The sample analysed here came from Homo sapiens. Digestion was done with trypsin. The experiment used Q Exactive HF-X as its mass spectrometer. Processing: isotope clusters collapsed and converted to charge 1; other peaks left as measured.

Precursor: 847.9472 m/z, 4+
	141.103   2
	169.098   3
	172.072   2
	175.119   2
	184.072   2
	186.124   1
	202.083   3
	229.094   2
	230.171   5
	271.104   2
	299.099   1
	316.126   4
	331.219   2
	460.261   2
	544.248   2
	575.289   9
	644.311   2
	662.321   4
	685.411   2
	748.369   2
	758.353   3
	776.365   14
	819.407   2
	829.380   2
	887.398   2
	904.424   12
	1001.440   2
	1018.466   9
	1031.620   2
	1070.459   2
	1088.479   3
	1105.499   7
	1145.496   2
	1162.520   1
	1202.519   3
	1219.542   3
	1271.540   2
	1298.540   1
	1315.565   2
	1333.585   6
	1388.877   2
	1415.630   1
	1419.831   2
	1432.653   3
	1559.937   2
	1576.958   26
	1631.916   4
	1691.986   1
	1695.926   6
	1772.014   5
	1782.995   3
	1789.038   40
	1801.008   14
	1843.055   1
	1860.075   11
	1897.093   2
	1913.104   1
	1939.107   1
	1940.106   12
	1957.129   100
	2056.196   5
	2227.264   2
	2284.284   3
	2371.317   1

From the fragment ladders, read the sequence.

The precursor appears at m/z 847.9472 with charge 4+; its neutral mass is 3387.760 Da.

y series, C-terminal residue first, counted from water plus a proton (19.018):
y1 175.119: +156.101 = R
y 1031.620: +856.501 = residues left unassigned
y 1388.877: +357.257 = K(+229.16)
y 1576.958: +188.081 = perhaps G + M, or S + T (order unknown)
y 1691.986: +115.028 = D
y 1789.038: +97.052 = P
y 1860.075: +71.037 = A
y 1957.129: +97.054 = P
y 2056.196: +99.067 = V
y 2227.264: +171.068 = perhaps G + N (order unknown)
y 2284.284: +57.020 = G
y 2371.317: +87.033 = S
MH+ minus the last y ion: 1017.45 = residues left unassigned

b fragments, read from the N-terminus, starting with one proton (1.007):
b1 331.219: +330.212 = T with the terminal +229.16
b2 460.261: +129.042 = E
b3 575.289: +115.028 = D
b4 662.321: +87.032 = S
b5 776.365: +114.044 = N
b 904.424: +128.059 = perhaps Q, or A + G (order unknown)
b 1018.466: +114.042 = N
b 1105.499: +87.033 = S
b 1162.520: +57.021 = G
b 1219.542: +57.022 = G
b 1333.585: +114.043 = N
b 1432.653: +99.068 = V

Putting the steps together: (tmt)-TEDSN<128.059>NSGGNVPAPD<188.081>K(tmt)<856.501>R. This is not a full sequence.

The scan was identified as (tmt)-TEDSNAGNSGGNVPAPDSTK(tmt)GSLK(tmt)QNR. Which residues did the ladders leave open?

The gap of 128.059 is AG, calculated 128.059.
The gap of 188.081 is ST, calculated 188.080.
The gap of 856.501 is GSLK(tmt)QN, calculated 856.497.
The whole peptide comes to 3387.759 Da, against 3387.760 measured.

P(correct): 99%
Fragment annotation: internal PA-28 at 141.103; internal PA at 169.098; internal GN at 172.072; y1 at 175.119; internal SN-18 at 184.072; internal SN at 202.083; internal GGN at 229.094; cleaved tag at 230.171; internal GNSG at 316.126; b1 at 331.219; b2 at 460.261; b3 at 575.289; b4-18 at 644.311; b4 at 662.321; a5 at 748.369; b5-18 at 758.353; b5 at 776.365; b7-17 at 887.398; b7 at 904.424; b8-17 at 1001.440; b8 at 1018.466; y7 at 1031.620; b9-17 at 1088.479; b9 at 1105.499; b10-17 at 1145.496; b10 at 1162.520; b11-17 at 1202.519; b11 at 1219.542; b12-18 at 1315.565; b12 at 1333.585; y8 at 1388.877; b13-17 at 1415.630; b13 at 1432.653; y10-17 at 1559.937; y10 at 1576.958; y11 at 1691.986; y12-17 at 1772.014; y12 at 1789.038; y13-17 at 1843.055; y13 at 1860.075; y14-18 at 1939.107; y14-17 at 1940.106; y14 at 1957.129; y15 at 2056.196; y17 at 2227.264; y18 at 2284.284; y19 at 2371.317